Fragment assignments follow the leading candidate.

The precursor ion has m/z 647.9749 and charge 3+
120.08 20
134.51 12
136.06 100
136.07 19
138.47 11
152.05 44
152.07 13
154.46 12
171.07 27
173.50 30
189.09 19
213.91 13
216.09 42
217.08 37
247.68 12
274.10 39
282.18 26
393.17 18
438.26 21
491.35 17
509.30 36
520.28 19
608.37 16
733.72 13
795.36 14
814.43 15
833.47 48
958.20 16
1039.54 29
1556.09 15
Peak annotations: none
Proposed peptide: no reliable match

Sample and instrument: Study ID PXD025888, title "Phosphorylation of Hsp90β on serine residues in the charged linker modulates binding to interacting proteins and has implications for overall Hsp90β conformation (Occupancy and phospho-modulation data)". The sample material stems from Homo sapiens. Instrument = Orbitrap Fusion.